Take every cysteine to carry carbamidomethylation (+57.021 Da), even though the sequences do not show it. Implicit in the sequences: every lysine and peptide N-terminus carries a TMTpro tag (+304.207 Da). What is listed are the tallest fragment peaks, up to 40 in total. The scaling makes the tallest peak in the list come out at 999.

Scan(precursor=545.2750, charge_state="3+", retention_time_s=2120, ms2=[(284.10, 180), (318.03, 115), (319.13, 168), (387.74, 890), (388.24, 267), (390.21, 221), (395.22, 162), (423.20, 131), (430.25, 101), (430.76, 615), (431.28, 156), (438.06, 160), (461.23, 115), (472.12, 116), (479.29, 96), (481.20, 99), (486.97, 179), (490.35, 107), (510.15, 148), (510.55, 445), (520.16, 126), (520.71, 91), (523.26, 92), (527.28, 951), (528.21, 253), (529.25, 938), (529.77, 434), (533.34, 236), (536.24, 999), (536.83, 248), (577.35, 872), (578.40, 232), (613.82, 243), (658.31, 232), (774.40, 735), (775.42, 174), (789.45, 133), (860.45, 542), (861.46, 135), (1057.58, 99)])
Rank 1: NASPDAPESAAGSR
Posterior probability: 99%
Elemental formula: C60[13C]7H109N19[15N]2O26
Monoisotopic mass: 1632.8028 Da
Share of listed intensity explained: 57%
Protein match: Transcriptional regulator, TetR family (KY5_6788c, A0A291QJW9)
Residues: 16-29
Species: Streptomyces formicae
Peak labels: 319.13 y3 +GSR | 390.21 y4 +A | 461.23 y5 +A | 774.40 y8 +PES | 387.74 y8++ | 423.20 y9++ +A | 481.20 y10++ +D | 1057.58 y11 +P | 529.25 y11++ | 490.35 b2 +NA | 577.35 b3 +S | 789.45 b5 +PD | 395.22 b5++ | 860.45 b6 +A | 430.76 b6++ | 479.29 b7++ +P | 658.31 b11++ | 613.82 b10-H2O++ | 578.40 b3 13C | 775.42 y8 13C | 861.46 b6 13C

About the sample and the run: In terms of species, the sample is from Streptomyces formicae. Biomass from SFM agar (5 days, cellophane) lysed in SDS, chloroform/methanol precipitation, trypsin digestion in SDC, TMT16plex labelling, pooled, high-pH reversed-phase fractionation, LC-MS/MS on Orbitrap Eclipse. Sample conditions: material: whole-cell biomass; medium: SFM agar; time: 5 days growth. Peptides were generated by digestion with trypsin. The mass spectrometer used was Orbitrap Eclipse, with CID as the fragmentation method. Fragment m/z values are accurate only to about 0.5.